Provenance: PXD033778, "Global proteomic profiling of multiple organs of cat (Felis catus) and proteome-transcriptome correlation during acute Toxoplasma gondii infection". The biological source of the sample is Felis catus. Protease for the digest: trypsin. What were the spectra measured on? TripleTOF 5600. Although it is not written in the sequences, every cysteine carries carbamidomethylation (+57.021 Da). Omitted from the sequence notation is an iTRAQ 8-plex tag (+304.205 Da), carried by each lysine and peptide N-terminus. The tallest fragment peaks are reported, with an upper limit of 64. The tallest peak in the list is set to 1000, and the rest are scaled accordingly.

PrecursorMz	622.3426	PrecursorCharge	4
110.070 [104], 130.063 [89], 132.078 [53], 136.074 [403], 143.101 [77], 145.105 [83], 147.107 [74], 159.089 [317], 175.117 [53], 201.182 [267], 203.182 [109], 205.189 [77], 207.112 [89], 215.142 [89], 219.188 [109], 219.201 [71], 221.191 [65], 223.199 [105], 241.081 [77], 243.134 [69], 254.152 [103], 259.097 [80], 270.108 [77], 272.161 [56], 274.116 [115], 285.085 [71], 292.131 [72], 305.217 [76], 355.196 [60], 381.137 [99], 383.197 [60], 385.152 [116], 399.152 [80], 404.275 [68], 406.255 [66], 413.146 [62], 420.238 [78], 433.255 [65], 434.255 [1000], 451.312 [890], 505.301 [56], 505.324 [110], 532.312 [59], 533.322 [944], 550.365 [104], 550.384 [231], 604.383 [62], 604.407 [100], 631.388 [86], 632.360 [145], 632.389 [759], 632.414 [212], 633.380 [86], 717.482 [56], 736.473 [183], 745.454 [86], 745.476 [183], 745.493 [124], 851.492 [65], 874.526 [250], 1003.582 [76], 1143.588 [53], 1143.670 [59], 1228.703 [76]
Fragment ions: imm Y = 136.07, imm W = 159.09, int. LE = 243.13, int. GTI = 272.16, int. YQ = 292.13, a1 = 406.26, b1 = 434.26, y1 = 451.31, a2 = 505.32, b2 = 533.32, y2 = 550.38, a3 = 604.41, b3 = 632.39, a4 = 717.48, y3 = 736.47, b4 = 745.48, b5 = 874.53
Possible peptides: {"EVVLEEGTIAYQNWVK": "90%"}
Modifications: only the fixed ones; Mass error: -10.6 ppm; Explained intensity: 58%; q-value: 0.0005